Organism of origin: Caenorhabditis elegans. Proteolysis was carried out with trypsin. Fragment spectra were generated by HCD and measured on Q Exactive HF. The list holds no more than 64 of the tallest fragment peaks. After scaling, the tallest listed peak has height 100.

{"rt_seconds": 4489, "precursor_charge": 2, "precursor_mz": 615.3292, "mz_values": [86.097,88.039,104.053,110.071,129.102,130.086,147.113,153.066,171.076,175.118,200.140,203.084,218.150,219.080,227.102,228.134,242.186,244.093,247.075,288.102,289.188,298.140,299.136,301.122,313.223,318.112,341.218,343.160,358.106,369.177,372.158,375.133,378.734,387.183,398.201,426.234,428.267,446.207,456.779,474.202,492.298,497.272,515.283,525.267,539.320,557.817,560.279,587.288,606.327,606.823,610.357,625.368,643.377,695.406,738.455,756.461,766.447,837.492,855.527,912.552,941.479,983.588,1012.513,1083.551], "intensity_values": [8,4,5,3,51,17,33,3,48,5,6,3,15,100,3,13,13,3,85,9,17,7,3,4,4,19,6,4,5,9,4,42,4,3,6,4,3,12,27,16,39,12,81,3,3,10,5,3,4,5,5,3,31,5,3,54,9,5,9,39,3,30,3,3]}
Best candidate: DMAGVLKPEAAK
Reliability: 99%
Modified residues: none
Chemical formula: C53H92N14O17S
Theoretical neutral mass: 1228.6486 Da
Precursor error: -3.8 ppm
Bonds covered: 10 of 11
Source protein: Pyruvate carboxylase 1 (pyc-1, O17732)
Residues: 738-749
Organism: Caenorhabditis elegans
Order not shown by the fragments: P8-E9
Peak annotations: 219.080 -> a2; 247.075 -> b2; 515.283 -> y5; 756.461 -> y7; 129.102 -> y1-18; 375.133 -> b4; 912.552 -> y9; 492.298 -> y10^2; 147.113 -> y1; 643.377 -> y6; 983.588 -> y10; 456.779 -> y9^2; 318.112 -> b3; 130.086 -> y1-17; 289.188 -> y3; 474.202 -> b5; 218.150 -> y2; 228.134 -> internal AGV; 242.186 -> internal LK; 446.207 -> a5; 497.272 -> y5-18; 557.817 -> y11^2; 855.527 -> y8; 369.177 -> internal PEAA; 86.097 -> imm L/I; 298.140 -> internal PEA; 341.218 -> internal AGVL; 200.140 -> y2-18; 104.053 -> imm M; 606.823 -> precursor-17^2; 88.039 -> a1; 378.734 -> y7^2; 606.327 -> precursor-18^2; 426.234 -> internal KPEA; 738.455 -> y7-18; 428.267 -> y8^2; 941.479 -> b9; 227.102 -> internal PE; 587.288 -> b6; 1083.551 -> b11; 625.368 -> y6-18; 1012.513 -> b10; 203.084 -> internal MA